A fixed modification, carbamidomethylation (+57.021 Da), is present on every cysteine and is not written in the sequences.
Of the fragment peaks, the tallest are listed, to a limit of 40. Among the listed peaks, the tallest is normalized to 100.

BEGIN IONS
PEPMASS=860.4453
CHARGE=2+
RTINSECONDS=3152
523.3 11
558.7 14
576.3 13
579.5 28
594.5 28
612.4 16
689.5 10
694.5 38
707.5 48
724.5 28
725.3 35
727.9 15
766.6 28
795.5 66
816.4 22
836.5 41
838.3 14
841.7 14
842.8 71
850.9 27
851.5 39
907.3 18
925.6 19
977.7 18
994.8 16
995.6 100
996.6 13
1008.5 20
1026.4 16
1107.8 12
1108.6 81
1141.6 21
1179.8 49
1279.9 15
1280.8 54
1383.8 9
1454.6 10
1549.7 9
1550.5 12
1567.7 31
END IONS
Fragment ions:
mz,ion
579.5,y5
694.5,y6
795.5,y7
995.6,y9
1108.6,y10
1179.8,y11
1280.8,y12
612.4,b7
925.6,b10
1141.6,b12
1383.8,b14
1567.7,b16
523.3,b6-H2O
594.5,b7-H2O
707.5,b8-H2O
836.5,b9-H2O
1008.5,b11-H2O
851.5,p-H2O++
996.6,y9 isotope
Match: GPDGLTALEATDNQAIK[+6.0201]
Confidence: 99%
PTMs: a heavy SILAC label on K17; Precursor mass error: -1.3 ppm; Share of listed intensity explained: 63%; Backbone bonds with an ion: 9 of 16; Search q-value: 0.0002; From protein: Myotrophin (Mtpn, P62774); Location: 98-114; Taxon: Mus musculus; Stretches of unproven order: G1-L5, E9-A10, N13-Q14, A15-I16

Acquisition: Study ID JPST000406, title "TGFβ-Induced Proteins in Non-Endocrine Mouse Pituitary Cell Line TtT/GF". The material is from Mus musculus. Sample details: strain: TtT/GF; material: cultured cells; silac mix: vehicle (light) and SB431542 TGFβ receptor I inhibitor (heavy); fraction: fraction 4. The digestion used trypsin. These spectra were measured on LTQ Orbitrap. The fragment scans are low resolution (about ±0.5 m/z).